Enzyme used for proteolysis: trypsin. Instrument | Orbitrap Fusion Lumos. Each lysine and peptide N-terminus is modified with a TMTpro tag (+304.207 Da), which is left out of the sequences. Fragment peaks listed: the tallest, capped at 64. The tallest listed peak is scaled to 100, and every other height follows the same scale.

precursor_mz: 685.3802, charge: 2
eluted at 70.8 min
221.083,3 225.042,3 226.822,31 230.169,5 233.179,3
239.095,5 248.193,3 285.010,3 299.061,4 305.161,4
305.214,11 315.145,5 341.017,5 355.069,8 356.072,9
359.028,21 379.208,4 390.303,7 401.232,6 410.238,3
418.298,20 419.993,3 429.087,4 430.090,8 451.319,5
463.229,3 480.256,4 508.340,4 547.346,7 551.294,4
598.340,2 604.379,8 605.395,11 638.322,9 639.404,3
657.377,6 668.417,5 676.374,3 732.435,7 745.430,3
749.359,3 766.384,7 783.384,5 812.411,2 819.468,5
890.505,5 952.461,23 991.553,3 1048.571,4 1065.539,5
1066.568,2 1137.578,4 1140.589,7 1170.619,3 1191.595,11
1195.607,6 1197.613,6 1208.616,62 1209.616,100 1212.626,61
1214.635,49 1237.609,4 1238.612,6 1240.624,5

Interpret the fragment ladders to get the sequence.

Precursor m/z 685.3802 at 2+ works out to 1368.746 Da neutral mass.

In the y series, reading runs from the C-terminus and begins at water plus a proton (19.018):
y? 379.208: +360.190 = a stretch of undetermined residues
y? 480.256: +101.048 = T
y? 551.294: +71.038 = A
y? 638.322: +87.028 = S
y? 766.384: +128.062 = Q
y? 952.461: +186.077 = W
Final y -> MH+: 417.29 = L/I with the terminal +304.21

b-ion ladder, read starting at the N-terminus, from a single proton (1.007):
b1 418.298: +417.291 = L/I with the terminal +304.21
b2 604.379: +186.081 = W
b3 732.435: +128.056 = Q
b4 819.468: +87.033 = S
b5 890.505: +71.037 = A
b6 991.553: +101.048 = T
b7 1048.571: +57.018 = G
The gap from the last b ion to the whole peptide (MH+, less water) is 303.17, which corresponds to possibly F + R

So far the sequence reads LWQSATG{303.17}, with masses in place of the unread parts. Mass does not tell L from I, so L stands for either.

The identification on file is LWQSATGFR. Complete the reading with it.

303.17: FR, 303.170 by calculation
Calculated mass 1368.747 Da; observed 1368.746 Da.

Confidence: 99%
Peak assignments: 379.208 -> y3; 480.256 -> y4; 551.294 -> y5; 638.322 -> y6; 766.384 -> y7; 952.461 -> y8; 418.298 -> b1; 604.379 -> b2; 732.435 -> b3; 819.468 -> b4; 890.505 -> b5; 991.553 -> b6; 1048.571 -> b7; 305.161 -> y2-NH3; 463.229 -> y4-NH3; 749.359 -> y7-NH3; 390.303 -> a1; 676.374 -> parent-H2O(2+); 305.214 -> tag ion